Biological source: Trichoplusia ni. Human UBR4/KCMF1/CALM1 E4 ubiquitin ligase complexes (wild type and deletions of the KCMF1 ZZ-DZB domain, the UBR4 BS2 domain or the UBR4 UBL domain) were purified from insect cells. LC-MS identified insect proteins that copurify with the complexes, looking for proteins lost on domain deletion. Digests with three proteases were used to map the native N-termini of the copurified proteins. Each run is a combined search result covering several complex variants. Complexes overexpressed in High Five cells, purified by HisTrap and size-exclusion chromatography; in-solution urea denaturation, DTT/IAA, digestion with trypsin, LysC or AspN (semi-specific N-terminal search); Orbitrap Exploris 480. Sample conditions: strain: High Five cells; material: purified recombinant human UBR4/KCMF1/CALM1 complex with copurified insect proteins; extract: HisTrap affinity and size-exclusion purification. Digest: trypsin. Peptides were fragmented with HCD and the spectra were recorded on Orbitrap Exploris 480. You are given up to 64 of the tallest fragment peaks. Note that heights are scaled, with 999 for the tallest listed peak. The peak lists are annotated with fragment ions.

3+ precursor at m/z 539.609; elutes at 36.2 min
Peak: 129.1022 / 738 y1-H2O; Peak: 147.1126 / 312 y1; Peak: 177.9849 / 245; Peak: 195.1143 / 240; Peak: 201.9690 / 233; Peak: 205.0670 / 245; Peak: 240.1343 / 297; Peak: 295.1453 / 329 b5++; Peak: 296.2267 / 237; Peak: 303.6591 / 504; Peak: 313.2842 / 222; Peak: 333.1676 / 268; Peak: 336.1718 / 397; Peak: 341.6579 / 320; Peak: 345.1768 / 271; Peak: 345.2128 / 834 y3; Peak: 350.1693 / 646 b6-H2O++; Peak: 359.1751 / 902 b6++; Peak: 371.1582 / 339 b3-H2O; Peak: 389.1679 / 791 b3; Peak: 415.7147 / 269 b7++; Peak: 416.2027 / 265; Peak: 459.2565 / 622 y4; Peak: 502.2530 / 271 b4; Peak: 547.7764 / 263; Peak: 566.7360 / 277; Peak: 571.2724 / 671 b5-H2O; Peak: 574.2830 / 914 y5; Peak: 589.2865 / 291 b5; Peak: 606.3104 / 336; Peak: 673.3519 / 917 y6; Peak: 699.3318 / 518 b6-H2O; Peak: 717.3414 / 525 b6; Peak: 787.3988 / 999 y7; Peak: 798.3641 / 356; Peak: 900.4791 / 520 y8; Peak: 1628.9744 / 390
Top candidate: NHHLSQLNVDNPTK
Match confidence: confident, 99%
PTMs: none
Formula: C68H109N23O23
Theoretical neutral mass: 1615.8067 Da
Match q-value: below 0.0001
Source protein: Zinc finger protein Xfin-like (LOC113492953, A0A7E5VE32)
Location: 1233-1246
Taxon: Trichoplusia ni
Observed mass: 1615.805 Da